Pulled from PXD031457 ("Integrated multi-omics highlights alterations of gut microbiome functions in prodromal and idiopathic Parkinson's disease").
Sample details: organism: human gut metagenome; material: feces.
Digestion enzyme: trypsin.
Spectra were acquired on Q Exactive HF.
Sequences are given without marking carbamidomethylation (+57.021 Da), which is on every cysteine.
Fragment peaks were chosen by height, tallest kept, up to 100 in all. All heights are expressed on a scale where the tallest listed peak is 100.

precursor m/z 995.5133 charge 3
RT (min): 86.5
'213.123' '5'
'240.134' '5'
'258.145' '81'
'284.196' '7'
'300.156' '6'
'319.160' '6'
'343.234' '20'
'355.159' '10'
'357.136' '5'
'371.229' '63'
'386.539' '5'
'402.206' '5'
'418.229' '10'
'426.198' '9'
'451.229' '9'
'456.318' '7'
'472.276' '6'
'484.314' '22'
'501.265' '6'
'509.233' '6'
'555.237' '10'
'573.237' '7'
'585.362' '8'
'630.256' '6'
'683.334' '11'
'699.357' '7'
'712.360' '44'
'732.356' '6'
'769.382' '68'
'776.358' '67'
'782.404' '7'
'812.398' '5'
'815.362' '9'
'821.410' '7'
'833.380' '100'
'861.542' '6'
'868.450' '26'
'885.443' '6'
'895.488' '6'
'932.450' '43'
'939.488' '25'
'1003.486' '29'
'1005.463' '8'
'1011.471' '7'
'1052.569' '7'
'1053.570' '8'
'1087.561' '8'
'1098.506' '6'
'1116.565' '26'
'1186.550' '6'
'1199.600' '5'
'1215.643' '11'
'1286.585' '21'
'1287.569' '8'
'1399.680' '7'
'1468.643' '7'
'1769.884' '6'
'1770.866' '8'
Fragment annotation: 319.160 is y3, 418.229 is y4, 776.358 is y8, 833.380 is y9, 932.450 is y10, 1003.486 is y11, 1116.565 is y12, 258.145 is b3, 371.229 is b4, 484.314 is b5, 585.362 is b6, 1087.561 is b11, 1215.643 is b12, 1769.884 is b17, 885.443 is b17(2+), 501.265 is y5-CH4SO, 712.360 is y8-CH4SO, 769.382 is y9-CH4SO, 815.362 is y9-H2O, 868.450 is y10-CH4SO, 939.488 is y11-CH4SO, 1052.569 is y12-CH4SO, 699.357 is y15-H2O(2+), 240.134 is b3-H2O, 343.234 is a4, 456.318 is a5, 284.196 is int(GII), 300.156 is int(AEV), 355.159 is int(PQE), 426.198 is int(PQEA), 555.237 is int(PQEAE), 573.237 is int(PGGM[Oxidation]VD), 1053.570 is y12-CH4SO isotope, 1770.866 is b17 isotope
Call: SGIILTSSAQEKPQEAEVIAVGPGGM[Oxidation]VDGK
Confidence in the match: fairly confident
Mods: oxidation on M26 | Elemental formula: C127H214N34O46S | Precursor error: +0.3 ppm | Intensity explained: 82% | Residues whose order the peaks leave open: S1-I3, S7-E11, P13-E17, P23-M26, D28-K30